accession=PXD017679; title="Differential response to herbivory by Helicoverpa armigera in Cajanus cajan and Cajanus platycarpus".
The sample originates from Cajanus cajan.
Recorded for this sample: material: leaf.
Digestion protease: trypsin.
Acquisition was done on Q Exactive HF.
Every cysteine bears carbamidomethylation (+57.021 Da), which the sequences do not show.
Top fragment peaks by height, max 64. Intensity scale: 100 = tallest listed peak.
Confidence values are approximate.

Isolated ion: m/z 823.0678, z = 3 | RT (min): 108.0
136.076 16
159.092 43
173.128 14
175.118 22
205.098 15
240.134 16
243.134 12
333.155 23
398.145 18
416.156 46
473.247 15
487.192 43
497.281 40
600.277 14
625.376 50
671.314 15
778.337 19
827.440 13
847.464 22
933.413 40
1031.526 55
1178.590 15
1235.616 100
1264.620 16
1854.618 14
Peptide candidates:
  DYHAIAFDWLGFGFSDKPQPR (0.99)
Backbone bonds with an ion: 12 of 20
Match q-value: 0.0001
Protein's organism: Cajanus cajan
Marked peaks: 175.118 = y1 | 497.281 = y4 | 625.376 = y5 | 827.440 = y7 | 1031.526 = y9 | 1178.590 = y10 | 1235.616 = y11 | 416.156 = b3 | 487.192 = b4 | 600.277 = b5 | 671.314 = b6 | 933.413 = b8 | 398.145 = b3-H2O | 205.098 = internal GF | 136.076 = immonium Y | 159.092 = immonium W